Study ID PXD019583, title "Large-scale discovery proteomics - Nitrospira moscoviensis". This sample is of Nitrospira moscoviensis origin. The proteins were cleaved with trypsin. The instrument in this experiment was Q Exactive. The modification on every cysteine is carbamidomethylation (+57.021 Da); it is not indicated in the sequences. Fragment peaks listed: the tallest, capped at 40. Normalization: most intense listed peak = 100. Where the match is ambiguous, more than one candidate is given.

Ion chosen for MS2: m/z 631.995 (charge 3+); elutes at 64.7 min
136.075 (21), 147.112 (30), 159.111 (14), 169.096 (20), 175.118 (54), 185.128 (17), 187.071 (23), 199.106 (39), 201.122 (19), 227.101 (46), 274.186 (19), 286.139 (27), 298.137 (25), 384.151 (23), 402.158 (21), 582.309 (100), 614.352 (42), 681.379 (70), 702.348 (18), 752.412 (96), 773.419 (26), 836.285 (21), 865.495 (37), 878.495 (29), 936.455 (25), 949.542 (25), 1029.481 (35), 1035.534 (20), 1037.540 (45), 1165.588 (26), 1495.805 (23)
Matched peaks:
175.118 → y(1) +R
274.186 → y(2) +V
582.309 → y(5) +GNH
681.379 → y(6) +V
752.412 → y(7) +A
865.495 → y(8) +L
1037.540 → y(10) +GD
187.071 → b(2) +AN[Deamidated]
402.158 → b(5) +GGT
1029.481 → b(12)
384.151 → b(5)-H2O
185.128 → internal-AI
286.139 → internal-LGD
Suggested sequence: AN[Deamidated]GGTAITGLGDLAVGNHVR
Reliability: 0.90
Mods: deamidation on N2
Chemical formula: C79H132N26O28
Theoretical neutral mass: 1892.9704 Da
Explained intensity: 55%
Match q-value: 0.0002
Protein match: DUF5666 domain-containing protein (NITMOv2_1017, A0A0K2G9C1)
Location: 350-369
Order taken from the database: A1-N2, G3-T5, A6-L10, G11-D12, G16-H18